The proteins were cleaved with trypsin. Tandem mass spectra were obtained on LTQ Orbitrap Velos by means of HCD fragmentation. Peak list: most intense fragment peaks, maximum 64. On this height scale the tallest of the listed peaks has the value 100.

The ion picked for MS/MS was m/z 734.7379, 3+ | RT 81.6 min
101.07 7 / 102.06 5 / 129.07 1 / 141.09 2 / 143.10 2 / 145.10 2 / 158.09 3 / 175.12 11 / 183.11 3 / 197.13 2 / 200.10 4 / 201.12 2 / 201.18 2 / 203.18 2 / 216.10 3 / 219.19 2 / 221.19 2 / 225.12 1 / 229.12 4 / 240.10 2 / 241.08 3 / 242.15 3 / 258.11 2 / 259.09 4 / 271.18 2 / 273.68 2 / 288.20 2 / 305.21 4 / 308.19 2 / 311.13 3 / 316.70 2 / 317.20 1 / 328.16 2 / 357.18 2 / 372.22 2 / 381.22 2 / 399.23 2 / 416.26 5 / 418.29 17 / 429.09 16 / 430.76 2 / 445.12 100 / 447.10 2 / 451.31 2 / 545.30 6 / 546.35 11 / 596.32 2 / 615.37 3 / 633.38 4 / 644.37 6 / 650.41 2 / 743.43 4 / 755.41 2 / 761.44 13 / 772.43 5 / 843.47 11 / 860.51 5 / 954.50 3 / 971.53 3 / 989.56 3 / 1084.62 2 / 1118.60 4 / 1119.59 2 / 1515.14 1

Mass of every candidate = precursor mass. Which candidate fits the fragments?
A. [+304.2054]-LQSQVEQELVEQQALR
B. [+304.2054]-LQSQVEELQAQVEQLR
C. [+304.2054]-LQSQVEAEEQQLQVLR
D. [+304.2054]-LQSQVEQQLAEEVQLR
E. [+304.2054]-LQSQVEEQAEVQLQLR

Best fit: B
Looking at matched b and y ions, we get 11 for A, 16 for B, 8 for C, 10 for D and 11 for E.

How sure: confident
Ions assigned: 101.07 imm(Q); 102.06 imm(E); 158.09 y1-NH3; 175.12 y1; 271.18 y2-NH3; 288.20 y2; 305.21 whole tag; 328.16 internal-QAQ; 357.18 internal-QVE; 399.23 y3-NH3; 416.26 y3; 418.29 b1; 545.30 y4; 546.35 b2; 615.37 b3-H2O; 633.38 b3; 644.37 y5; 743.43 b4-H2O; 755.41 y6-NH3; 761.44 b4; 772.43 y6; 843.47 y7; 860.51 b5; 954.50 y8-NH3; 971.53 y8; 989.56 b6; 1084.62 y9; 1118.60 b7; 1119.59 b7 isotope